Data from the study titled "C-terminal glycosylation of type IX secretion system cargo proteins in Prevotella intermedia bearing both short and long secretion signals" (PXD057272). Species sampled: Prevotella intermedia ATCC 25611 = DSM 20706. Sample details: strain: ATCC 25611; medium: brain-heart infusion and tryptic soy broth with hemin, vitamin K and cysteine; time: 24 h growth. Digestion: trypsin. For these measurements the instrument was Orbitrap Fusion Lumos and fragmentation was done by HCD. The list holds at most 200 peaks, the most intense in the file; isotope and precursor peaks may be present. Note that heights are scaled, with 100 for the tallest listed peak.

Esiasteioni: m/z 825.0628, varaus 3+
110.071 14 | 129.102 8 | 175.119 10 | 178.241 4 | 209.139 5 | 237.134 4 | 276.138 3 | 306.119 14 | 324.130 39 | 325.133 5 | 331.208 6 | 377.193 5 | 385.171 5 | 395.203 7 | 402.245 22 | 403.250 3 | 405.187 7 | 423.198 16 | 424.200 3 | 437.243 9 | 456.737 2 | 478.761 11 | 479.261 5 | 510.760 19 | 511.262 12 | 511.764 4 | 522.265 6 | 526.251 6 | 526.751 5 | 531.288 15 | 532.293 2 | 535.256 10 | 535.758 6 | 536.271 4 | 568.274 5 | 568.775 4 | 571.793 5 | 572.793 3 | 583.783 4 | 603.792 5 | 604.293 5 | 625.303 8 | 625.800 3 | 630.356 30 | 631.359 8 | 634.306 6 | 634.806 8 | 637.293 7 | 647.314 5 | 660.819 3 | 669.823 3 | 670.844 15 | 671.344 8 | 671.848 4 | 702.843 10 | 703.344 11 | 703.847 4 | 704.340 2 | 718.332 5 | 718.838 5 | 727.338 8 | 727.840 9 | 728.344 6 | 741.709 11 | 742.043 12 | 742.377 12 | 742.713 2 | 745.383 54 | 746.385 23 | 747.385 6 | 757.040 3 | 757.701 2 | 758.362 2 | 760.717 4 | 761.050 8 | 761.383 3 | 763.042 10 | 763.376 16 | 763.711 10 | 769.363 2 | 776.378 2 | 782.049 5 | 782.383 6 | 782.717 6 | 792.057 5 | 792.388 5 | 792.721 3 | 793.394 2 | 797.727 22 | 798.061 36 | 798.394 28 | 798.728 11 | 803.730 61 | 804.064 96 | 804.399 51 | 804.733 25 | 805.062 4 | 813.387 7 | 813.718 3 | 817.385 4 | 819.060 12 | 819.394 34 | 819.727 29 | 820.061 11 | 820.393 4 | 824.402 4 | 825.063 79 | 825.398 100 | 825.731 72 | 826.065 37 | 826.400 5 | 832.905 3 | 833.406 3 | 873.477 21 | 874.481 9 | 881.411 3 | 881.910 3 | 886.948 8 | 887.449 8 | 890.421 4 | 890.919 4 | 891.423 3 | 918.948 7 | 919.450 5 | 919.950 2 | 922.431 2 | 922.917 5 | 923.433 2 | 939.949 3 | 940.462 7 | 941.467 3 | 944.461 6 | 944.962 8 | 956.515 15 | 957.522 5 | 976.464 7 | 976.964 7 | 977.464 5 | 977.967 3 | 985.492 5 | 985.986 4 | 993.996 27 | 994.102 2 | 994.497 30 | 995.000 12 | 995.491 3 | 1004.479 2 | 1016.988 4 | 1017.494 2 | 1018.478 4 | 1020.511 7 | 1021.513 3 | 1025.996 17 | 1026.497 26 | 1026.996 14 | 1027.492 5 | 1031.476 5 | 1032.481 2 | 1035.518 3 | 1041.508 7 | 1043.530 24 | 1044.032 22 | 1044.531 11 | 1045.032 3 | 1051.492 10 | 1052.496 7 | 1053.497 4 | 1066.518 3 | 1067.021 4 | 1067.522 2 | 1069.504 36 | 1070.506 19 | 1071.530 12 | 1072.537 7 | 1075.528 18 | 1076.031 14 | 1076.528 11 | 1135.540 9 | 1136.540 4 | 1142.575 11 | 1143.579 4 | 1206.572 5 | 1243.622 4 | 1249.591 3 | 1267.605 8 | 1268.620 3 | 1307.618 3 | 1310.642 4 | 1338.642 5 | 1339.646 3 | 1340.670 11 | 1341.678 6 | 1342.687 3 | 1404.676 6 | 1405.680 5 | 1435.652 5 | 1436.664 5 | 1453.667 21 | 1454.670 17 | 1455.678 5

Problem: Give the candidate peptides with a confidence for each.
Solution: EGHVVDRFEPTADM[Oxidation]KDVEAGVR, very strong

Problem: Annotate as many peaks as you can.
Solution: 110.071 (imm(H)) | 175.119 (y(1)) | 209.139 (internal-HV-CO) | 237.134 (internal-HV) | 276.138 (internal-M[Oxidation]K) | 306.119 (b(3)-H2O) | 324.130 (b(3)) | 325.133 (b(3) 13C) | 331.208 (y(3)) | 385.171 (internal-PTAD) | 395.203 (a(4)) | 402.245 (y(4)) | 403.250 (y(4) 13C) | 405.187 (b(4)-H2O) | 423.198 (b(4)) | 424.200 (b(4) 13C) | 437.243 (y(8)^2) | 478.761 (y(9)-CH4SO^2) | 479.261 (y(9)-CH4SO^2 13C) | 510.760 (y(9)^2) | 511.262 (y(9)^2 13C) | 511.764 (y(9)^2 13C2) | 522.265 (b(5)) | 526.251 (b(9)-H2O^2) | 526.751 (b(9)-H2O^2 13C) | 531.288 (y(5)) | 532.293 (y(5) 13C) | 535.256 (b(9)^2) | 535.758 (b(9)^2 13C) | 536.271 (y(10)-CH4SO^2) | 568.274 (y(10)^2) | 568.775 (y(10)^2 13C) | 571.793 (y(11)-CH4SO^2) | 583.783 (b(10)^2) | 603.792 (y(11)^2) | 604.293 (y(11)^2 13C) | 625.303 (b(11)-H2O^2) | 625.800 (b(11)-H2O^2 13C) | 630.356 (y(6)) | 631.359 (y(6) 13C) | 634.306 (b(11)^2) | 634.806 (b(11)^2 13C) | 637.293 (b(6)) | 660.819 (b(12)-H2O^2) | 669.823 (b(12)^2) | 670.844 (y(13)-CH4SO^2) | 671.344 (y(13)-CH4SO^2 13C) | 671.848 (y(13)-CH4SO^2 13C2) | 702.843 (y(13)^2) | 703.344 (y(13)^2 13C) | 703.847 (y(13)^2 13C2) | 718.332 (b(13)-H2O^2) | 718.838 (b(13)-H2O^2 13C) | 727.338 (b(13)^2) | 727.840 (b(13)^2 13C) | 728.344 (b(13)^2 13C2) | 745.383 (y(7)) | 746.385 (y(7) 13C) | 747.385 (y(7) 13C2) | 758.362 (y(14)-H2O^2) | 763.042 (y(20)^3) | 763.376 (y(20)^3 13C) | 763.711 (y(20)^3 13C2) | 782.049 (y(21)^3) | 782.383 (y(21)^3 13C) | 782.717 (y(21)^3 13C2) | 803.730 (precursor-CH4SO^3) | 804.064 (precursor-CH4SO^3 13C) | 804.399 (precursor-CH4SO^3 13C2) | 804.733 (precursor-CH4SO^3 13C3) | 819.060 (precursor-H2O^3) | 819.394 (precursor-NH3^3) | 819.727 (precursor-NH3^3 13C) | 820.061 (precursor-NH3^3 13C2) | 820.393 (precursor-NH3^3 13C3) | 825.063 (precursor^3) | 825.398 (precursor^3 13C) | 825.731 (precursor^3 13C2) | 826.065 (precursor^3 13C3) | 873.477 (y(8)) | 874.481 (y(8) 13C) | 886.948 (y(16)-CH4SO^2) | 887.449 (y(16)-CH4SO^2 13C) | 918.948 (y(16)^2) | 919.450 (y(16)^2 13C) | 919.950 (y(16)^2 13C2) | 923.433 (b(8)-NH3) | 940.462 (b(8)) | 941.467 (b(8) 13C) | 944.461 (y(17)-CH4SO^2) | 944.962 (y(17)-CH4SO^2 13C) | 956.515 (y(9)-CH4SO) | 957.522 (y(9)-CH4SO 13C) | 976.464 (y(17)^2) | 976.964 (y(17)^2 13C) | 977.464 (y(17)^2 13C2) | 977.967 (y(17)^2 13C3) | 993.996 (y(18)-CH4SO^2) | 994.497 (y(18)-CH4SO^2 13C) | 995.000 (y(18)-CH4SO^2 13C2) | 1016.988 (y(18)-H2O^2) | 1017.494 (y(18)-H2O^2 13C) | 1020.511 (y(9)) | 1021.513 (y(9) 13C) | 1025.996 (y(18)^2) | 1026.497 (y(18)^2 13C) | 1026.996 (y(18)^2 13C2) | 1027.492 (y(18)^2 13C3) | 1041.508 (a(9)) | 1043.530 (y(19)-CH4SO^2) | 1044.032 (y(19)-CH4SO^2 13C) | 1044.531 (y(19)-CH4SO^2 13C2) | 1045.032 (y(19)-CH4SO^2 13C3) | 1051.492 (b(9)-H2O) | 1052.496 (b(9)-H2O 13C) | 1053.497 (b(9)-H2O 13C2) | 1066.518 (y(19)-H2O^2) | 1067.021 (y(19)-H2O^2 13C) | 1067.522 (y(19)-H2O^2 13C2) | 1069.504 (b(9)) | 1070.506 (b(9) 13C) | 1075.528 (y(19)^2) | 1076.031 (y(19)^2 13C) | 1076.528 (y(19)^2 13C2) | 1135.540 (y(10)) | 1136.540 (y(10) 13C) | 1142.575 (y(11)-CH4SO) | 1143.579 (y(11)-CH4SO 13C) | 1206.572 (y(11)) | 1243.622 (y(12)-CH4SO) | 1249.591 (b(11)-H2O) | 1267.605 (b(11)) | 1268.620 (b(11) 13C) | 1307.618 (y(12)) | 1310.642 (a(12)) | 1338.642 (b(12)) | 1339.646 (b(12) 13C) | 1404.676 (y(13)) | 1405.680 (y(13) 13C) | 1435.652 (b(13)-H2O) | 1436.664 (b(13)-H2O 13C) | 1453.667 (b(13)) | 1454.670 (b(13) 13C) | 1455.678 (b(13) 13C2)